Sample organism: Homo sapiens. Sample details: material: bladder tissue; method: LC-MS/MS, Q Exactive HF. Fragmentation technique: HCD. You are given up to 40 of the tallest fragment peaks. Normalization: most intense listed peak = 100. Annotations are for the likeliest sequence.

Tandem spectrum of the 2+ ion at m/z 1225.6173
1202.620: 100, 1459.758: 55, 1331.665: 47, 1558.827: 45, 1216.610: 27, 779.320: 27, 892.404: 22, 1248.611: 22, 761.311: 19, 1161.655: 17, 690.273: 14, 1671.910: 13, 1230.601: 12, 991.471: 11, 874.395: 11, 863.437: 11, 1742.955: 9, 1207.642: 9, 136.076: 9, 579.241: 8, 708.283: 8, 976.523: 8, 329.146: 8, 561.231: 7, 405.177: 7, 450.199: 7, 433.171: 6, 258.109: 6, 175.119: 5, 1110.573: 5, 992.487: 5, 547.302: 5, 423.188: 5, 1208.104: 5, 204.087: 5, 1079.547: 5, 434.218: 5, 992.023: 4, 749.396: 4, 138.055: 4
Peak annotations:
175.119  y1
434.218  y3
547.302  y4
749.396  y6
863.437  y7
976.523  y8
1202.620  y10
1331.665  y11
1459.758  y12
1558.827  y13
1671.910  y14
1742.955  y15
1110.573  y19++
579.241  b5
708.283  b6
779.320  b7
892.404  b8
991.471  b9
1248.611  b11
992.023  y17-NH3++
433.171  b4-H2O
561.231  b5-H2O
690.273  b6-H2O
761.311  b7-H2O
874.395  b8-H2O
1230.601  b11-H2O
1216.610  parent-H2O++
258.109  internal QE
329.146  internal QEA
450.199  internal TGYQ
136.076  immonium Y
First choice: ETGYQEAIVKEPEINTTLQMR
Assignment confidence: high, 99%
PTMs: none
Formula: C105H172N28O37S
Mass error: +1.7 ppm
Intensity explained: 90%
Backbone bonds with an ion: 14 of 20
Taxon: Homo sapiens
Neutral mass: 2449.220 Da